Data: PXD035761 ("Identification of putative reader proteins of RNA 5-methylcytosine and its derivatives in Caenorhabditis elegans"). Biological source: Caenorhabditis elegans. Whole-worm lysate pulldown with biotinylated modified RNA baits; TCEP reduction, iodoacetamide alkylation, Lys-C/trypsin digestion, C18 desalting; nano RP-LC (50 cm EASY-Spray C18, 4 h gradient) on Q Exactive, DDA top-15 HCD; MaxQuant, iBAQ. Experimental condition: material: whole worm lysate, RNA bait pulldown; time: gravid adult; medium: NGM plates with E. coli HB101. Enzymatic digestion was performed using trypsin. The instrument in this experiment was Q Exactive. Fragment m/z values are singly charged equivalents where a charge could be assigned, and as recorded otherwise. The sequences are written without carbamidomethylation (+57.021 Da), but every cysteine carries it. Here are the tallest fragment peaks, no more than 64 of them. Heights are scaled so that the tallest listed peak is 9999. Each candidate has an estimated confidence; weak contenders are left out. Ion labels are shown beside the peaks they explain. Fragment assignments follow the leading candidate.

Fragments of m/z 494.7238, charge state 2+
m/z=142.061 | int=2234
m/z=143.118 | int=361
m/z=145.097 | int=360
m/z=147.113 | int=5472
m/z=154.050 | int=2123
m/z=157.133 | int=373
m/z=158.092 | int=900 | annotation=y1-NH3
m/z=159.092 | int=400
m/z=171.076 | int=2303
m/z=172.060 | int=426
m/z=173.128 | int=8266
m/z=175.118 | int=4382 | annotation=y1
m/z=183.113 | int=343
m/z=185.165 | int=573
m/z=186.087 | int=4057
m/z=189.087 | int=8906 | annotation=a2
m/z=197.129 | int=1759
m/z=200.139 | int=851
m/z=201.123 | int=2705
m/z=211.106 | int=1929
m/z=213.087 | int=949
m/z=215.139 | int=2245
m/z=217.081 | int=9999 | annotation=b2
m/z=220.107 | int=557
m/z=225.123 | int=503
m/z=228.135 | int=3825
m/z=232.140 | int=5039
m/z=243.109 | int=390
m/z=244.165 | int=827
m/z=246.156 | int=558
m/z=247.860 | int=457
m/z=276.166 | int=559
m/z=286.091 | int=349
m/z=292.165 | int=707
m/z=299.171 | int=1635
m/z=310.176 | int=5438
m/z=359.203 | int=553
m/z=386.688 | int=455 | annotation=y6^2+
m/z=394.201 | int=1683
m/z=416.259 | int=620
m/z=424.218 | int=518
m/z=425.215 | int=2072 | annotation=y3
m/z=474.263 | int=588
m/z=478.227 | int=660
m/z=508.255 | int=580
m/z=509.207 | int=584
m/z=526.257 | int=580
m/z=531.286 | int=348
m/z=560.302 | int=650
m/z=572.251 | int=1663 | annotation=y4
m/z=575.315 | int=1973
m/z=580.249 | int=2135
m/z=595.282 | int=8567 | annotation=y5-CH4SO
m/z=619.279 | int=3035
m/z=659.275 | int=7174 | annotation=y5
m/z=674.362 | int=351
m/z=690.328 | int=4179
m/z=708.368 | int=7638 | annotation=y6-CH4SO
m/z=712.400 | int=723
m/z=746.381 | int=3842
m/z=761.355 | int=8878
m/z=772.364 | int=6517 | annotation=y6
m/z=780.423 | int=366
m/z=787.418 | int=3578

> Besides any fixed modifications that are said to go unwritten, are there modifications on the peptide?
Yes, it bears oxidation on M5.

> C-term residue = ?
Arginine [R].

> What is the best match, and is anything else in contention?
SELSM(ox)YSR - 98%

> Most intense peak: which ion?
m/z 217.081, ion b2, the first 2 residues (SE), charge 1+.

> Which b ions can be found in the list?
b2.

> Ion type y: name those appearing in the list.
y1, y3, y4, y5 and y6.